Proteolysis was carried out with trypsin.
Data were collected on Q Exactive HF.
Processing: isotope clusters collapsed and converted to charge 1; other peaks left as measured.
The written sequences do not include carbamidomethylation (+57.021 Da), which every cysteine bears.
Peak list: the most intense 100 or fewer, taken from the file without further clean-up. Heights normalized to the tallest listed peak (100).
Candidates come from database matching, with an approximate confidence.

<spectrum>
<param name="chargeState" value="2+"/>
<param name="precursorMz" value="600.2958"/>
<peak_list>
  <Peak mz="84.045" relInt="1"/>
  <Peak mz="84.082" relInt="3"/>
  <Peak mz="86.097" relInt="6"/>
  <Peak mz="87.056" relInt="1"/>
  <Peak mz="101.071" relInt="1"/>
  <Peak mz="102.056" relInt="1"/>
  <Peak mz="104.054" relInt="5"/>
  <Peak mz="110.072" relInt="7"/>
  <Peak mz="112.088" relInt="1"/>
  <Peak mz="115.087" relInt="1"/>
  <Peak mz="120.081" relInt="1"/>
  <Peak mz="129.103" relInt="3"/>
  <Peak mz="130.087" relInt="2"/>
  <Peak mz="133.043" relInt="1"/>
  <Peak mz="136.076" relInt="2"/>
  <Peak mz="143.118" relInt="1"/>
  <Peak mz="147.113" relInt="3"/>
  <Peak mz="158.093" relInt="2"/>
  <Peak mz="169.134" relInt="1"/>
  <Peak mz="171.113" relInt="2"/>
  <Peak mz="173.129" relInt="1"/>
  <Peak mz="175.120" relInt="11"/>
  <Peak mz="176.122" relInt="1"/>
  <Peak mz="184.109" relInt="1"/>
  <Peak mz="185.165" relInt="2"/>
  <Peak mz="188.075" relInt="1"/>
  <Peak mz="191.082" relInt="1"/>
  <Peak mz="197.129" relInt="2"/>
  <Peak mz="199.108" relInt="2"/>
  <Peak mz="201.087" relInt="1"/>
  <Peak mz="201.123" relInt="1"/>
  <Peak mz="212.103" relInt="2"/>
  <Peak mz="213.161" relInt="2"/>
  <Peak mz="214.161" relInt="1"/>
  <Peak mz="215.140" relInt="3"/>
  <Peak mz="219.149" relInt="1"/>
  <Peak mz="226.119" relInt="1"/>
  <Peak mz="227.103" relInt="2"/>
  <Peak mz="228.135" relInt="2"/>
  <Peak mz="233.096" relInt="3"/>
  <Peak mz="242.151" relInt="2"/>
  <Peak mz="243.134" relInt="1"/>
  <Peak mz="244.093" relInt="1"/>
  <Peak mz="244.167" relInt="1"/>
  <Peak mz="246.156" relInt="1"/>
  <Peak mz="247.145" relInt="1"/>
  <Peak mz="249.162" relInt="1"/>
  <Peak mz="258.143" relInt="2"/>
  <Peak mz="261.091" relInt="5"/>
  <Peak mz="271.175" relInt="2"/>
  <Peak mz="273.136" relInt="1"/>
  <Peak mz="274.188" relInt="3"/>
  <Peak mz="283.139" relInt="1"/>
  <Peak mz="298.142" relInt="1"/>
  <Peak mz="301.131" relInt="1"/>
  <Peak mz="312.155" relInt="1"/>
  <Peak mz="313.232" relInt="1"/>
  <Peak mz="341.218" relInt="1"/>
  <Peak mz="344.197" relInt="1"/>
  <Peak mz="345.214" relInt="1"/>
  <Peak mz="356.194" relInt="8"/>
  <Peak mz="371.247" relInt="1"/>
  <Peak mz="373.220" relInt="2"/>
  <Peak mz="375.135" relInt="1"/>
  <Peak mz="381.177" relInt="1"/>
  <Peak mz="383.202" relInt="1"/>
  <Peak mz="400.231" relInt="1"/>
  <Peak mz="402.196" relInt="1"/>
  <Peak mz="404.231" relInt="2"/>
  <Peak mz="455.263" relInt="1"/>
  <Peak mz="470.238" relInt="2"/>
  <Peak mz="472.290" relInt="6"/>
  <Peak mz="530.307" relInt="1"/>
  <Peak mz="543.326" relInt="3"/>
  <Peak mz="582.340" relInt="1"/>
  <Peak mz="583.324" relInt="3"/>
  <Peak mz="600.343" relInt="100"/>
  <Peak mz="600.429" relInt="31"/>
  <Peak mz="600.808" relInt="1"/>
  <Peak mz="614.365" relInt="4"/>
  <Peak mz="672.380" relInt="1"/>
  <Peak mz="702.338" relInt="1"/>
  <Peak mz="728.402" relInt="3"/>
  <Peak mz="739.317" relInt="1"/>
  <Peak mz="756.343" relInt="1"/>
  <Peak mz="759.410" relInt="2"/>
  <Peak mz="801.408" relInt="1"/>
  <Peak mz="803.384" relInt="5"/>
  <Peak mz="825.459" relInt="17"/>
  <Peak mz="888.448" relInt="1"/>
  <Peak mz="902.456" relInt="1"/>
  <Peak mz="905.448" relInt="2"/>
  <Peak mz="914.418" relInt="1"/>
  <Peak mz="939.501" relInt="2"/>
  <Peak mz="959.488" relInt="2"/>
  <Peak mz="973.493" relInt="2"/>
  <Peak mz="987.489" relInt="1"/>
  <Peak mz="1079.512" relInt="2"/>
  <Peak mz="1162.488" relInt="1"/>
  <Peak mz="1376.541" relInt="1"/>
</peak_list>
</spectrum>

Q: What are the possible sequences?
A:
- MENPNAAPSIR, 99%

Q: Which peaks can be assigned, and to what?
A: imm. E-H2O (84.045) | imm. L/I (86.097) | imm. N (87.056) | imm. E (102.056) | imm. M (104.054) | imm. R-NH3 (112.088) | y1-NH3 (158.093) | internal SI-CO (173.129) | y1 (175.120) | y1 M+1 (176.122) | internal NP-CO (184.109) | internal SI (201.123) | internal NP (212.103) | a2 (233.096) | internal EN (244.093) | b2 (261.091) | y2-NH3 (271.175) | internal PNA (283.139) | y7-NH3++ (356.194) | b3 (375.135) | y8-H2O++ (404.231) | y4-NH3 (455.263) | y4 (472.290) | y5 (543.326) | y6 (614.365) | y7 (728.402) | y8 (825.459) | y9 (939.501)

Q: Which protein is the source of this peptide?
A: Aerobic glycerol-3-phosphate dehydrogenase (glpD2, A0ABY3ZA67), residues 253 to 263.

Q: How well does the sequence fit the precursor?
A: Expected m/z 600.2955; deviation +0.5 ppm.